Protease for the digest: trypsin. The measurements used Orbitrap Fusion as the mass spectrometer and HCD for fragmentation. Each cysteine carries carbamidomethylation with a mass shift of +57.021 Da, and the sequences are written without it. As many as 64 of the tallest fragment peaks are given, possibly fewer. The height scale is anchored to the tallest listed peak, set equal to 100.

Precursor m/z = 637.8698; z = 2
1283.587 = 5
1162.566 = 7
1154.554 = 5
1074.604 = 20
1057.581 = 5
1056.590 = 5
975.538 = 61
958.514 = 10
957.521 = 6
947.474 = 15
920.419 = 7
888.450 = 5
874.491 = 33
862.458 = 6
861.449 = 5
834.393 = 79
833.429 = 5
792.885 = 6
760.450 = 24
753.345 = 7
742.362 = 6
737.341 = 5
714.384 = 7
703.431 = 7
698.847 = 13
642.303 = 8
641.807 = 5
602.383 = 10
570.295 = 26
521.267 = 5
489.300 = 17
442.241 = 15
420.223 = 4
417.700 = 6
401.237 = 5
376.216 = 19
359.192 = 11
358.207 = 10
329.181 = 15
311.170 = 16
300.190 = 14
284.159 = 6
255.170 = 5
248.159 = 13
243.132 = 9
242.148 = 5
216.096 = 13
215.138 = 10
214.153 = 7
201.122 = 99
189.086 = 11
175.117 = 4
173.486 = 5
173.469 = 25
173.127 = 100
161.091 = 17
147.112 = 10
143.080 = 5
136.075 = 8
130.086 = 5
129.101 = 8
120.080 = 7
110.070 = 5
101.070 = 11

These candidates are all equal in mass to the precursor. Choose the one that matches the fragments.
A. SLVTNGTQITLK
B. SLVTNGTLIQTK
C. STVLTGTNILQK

The peptide is SLVTNGTLIQTK (B). Matched b and y fragment ions: 10 for A, 13 for B and 4 for C.

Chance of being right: 99%
Assignments: Q immonium = 101.070 | y1-H2O = 129.101 | y1-NH3 = 130.086 | y1 = 147.112 | a2 = 173.127 | b2 = 201.122 | internal IQ-CO = 214.153 | internal TL = 215.138 | internal TN = 216.096 | internal IQ = 242.148 | y2 = 248.159 | b3 = 300.190 | y3-H2O = 358.207 | y3-NH3 = 359.192 | y3 = 376.216 | b4 = 401.237 | y4 = 489.300 | y5 = 602.383 | y6 = 703.431 | y7 = 760.450 | y8 = 874.491 | y9-H2O = 957.521 | y9-NH3 = 958.514 | y9 = 975.538 | y10-H2O = 1056.590 | y10-NH3 = 1057.581 | y10 = 1074.604